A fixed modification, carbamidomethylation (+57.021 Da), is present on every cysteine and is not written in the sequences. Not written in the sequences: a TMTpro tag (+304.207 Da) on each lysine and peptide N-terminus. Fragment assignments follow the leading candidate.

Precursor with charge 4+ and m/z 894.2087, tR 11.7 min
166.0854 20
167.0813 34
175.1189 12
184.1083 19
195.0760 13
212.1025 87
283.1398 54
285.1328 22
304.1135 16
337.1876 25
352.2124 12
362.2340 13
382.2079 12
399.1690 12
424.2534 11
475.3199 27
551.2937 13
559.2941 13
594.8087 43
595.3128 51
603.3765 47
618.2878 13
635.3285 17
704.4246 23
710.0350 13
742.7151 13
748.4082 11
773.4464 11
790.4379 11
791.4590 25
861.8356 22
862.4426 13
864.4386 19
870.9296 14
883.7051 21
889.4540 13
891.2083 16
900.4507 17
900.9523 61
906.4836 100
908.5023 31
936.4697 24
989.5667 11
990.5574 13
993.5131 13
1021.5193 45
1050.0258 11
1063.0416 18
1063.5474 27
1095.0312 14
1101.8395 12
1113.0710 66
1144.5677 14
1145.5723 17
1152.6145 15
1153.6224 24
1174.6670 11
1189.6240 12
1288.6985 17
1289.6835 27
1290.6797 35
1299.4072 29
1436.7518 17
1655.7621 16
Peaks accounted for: y1 +R = 175.12; y5 = 635.33; y6 +L = 748.41; y8 +QI = 989.57; y9 +Y = 1152.61; y10 +H = 1289.68; y11 +F = 1436.75; y14²⁺ +PEH = 900.45; b1 +G = 362.23; b2 +I = 475.32; b3 +Q = 603.38; b4 +T = 704.42; b5 +S = 791.46; b6 +D = 906.48; b21³⁺ = 862.44; b5-H2O = 773.45; b6-NH3 = 889.45; PNA internal = 283.14; TSD internal = 304.11; PNAV internal = 382.21; y10 iso1 = 1290.68
ID: GIQTSDPNAVVM(+15.99)GLAPEHFHYQILNQAFR
Confidence in the match: 99%
Modified residues: oxidation on M12; Formula: C154[13C]7H246N42[15N]2O46S; Calculated mass: 3572.8159 Da; Error: -2.9 ppm; Explained intensity: 34%; Backbone bonds with an ion: 14 of 28; Protein match: Haloacid dehalogenase-like hydrolase domain-containing protein 2 (HDHD2, Q9H0R4)

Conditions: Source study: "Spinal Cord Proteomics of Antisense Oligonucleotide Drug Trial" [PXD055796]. Sample organism: Homo sapiens. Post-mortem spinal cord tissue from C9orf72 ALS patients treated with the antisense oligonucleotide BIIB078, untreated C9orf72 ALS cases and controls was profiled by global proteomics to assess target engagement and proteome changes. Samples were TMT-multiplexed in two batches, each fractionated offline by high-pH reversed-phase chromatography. Sample details: run type: fraction series; material: spinal cord tissue; extract: high-pH reversed-phase peptide fraction; fraction: 05. Proteins were proteolysed with trypsin. Fragmentation was carried out by HCD, with Orbitrap Astral as the instrument.